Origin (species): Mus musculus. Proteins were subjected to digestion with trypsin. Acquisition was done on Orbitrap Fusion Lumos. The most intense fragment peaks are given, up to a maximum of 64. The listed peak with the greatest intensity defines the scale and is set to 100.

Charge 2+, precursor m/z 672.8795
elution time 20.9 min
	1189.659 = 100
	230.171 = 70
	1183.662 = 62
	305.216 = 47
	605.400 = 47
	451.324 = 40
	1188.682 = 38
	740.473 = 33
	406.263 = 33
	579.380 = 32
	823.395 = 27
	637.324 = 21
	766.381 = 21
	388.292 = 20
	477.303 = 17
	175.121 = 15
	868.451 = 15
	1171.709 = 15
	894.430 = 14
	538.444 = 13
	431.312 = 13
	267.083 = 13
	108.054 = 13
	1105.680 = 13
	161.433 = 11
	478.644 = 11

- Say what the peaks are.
  305.216 -> tag ion, 406.263 -> b1, 451.324 -> y1, 477.303 -> b2, 579.380 -> y3, 637.324 -> b3, 766.381 -> b4, 823.395 -> b5, 868.451 -> y5, 894.430 -> b6

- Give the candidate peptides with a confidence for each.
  {"(tmtpro)-TAC(cam)EGAK(tmtpro)": "near certain, 99%"}

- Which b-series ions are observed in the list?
  b1, b2, b3, b4, b5 and b6.

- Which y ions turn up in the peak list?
  y1, y3 and y5.

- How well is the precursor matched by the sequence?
  Error +6.0 ppm vs. calculated m/z 672.8755.